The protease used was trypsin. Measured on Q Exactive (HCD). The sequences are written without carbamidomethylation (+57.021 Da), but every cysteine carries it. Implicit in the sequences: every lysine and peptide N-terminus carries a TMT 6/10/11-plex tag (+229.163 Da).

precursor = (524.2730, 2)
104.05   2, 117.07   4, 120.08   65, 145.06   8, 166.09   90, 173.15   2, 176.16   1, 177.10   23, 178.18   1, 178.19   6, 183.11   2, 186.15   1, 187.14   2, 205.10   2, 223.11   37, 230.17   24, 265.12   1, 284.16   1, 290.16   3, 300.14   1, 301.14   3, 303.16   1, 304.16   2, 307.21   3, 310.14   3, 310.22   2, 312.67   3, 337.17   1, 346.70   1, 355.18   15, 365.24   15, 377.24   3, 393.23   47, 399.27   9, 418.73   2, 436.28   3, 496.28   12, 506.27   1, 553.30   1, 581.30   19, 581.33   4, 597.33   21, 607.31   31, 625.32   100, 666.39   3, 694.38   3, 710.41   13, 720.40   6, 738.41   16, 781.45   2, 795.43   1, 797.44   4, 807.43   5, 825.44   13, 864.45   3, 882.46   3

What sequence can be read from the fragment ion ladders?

The neutral mass of the precursor (m/z 524.2730, 2+) is 1046.531 Da.

y ions: C-terminus first, starting mass water plus a proton (19.018):
y1 166.09: +147.07 = F
y2 223.11: +57.02 = G
y3 310.14: +87.03 = S
From the final y ion to the whole peptide (MH+): 737.40 = a stretch that the mass alone does not identify

b series, N-terminal residue first, counted from a proton (1.007):
b1 393.23: +392.22 = Y with the terminal +229.16
b3 625.32: +232.09 = tentatively M + T, order unknown
b4 738.41: +113.09 = L/I
b5 825.44: +87.03 = S
b6 882.46: +57.02 = G
From the last b ion to the whole peptide (MH+ - H2O): 147.07 = F

These steps get as far as Y{232.09}LSGF, leaving the gaps open. Any L could be I.

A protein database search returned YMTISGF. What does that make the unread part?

232.09 Da is MT, whose residues add up to 232.088.
Whole peptide: calculated 1046.531 Da, measured 1046.531.

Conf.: high, 95%
Annotated peaks: 104.05: imm M; 117.07: SG-CO internal; 120.08: imm F; 145.06: SG internal; 166.09: y1; 205.10: y2-H2O; 223.11: y2; 230.17: intact tag; 310.14: y3; 365.24: a1; 393.23: b1; 496.28: a2; 597.33: a3; 607.31: b3-H2O; 625.32: b3; 710.41: a4; 720.40: b4-H2O; 738.41: b4; 797.44: a5; 807.43: b5-H2O; 825.44: b5; 864.45: b6-H2O; 882.46: b6